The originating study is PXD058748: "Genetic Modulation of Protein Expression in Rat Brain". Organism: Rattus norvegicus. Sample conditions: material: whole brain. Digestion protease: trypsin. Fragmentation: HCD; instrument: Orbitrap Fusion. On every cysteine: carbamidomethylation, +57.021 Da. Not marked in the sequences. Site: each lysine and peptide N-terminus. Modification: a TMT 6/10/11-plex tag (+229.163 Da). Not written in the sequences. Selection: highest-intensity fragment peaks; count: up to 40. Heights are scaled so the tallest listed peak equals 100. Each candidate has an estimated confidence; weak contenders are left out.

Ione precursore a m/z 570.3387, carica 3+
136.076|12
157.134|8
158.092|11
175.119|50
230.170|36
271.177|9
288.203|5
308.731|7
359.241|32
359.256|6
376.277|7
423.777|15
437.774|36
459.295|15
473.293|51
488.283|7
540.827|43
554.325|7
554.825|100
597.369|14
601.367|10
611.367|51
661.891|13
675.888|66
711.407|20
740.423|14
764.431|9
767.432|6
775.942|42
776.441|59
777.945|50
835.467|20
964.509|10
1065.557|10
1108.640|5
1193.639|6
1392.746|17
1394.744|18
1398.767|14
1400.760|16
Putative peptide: GKTEAYLEAIR
Estimated confidence: 99%
Modifications: only the fixed ones | Theoretical neutral mass: 1707.9925 Da | Precursor mass error: +1.0 ppm | Backbone bonds with an ion: 9 of 10 | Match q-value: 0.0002 | Protein: Secretogranin-3 (Scg3, P47868) | Position in protein: 406-416 | Precursor neutral mass: 1707.994 Da | Order not fixed by the main ion series: G1-K2
Peak labels:
136.076: immonium Y
158.092: y1-NH3
175.119: y1
230.170: whole tag
271.177: y2-NH3
288.203: y2
359.241: y3
437.774: b4^2
473.293: b5^2
488.283: y4
554.825: b6^2
601.367: y5
611.367: b7^2
675.888: b8^2
711.407: b9^2
764.431: y6
835.467: y7
964.509: y8
1065.557: y9
1108.640: b6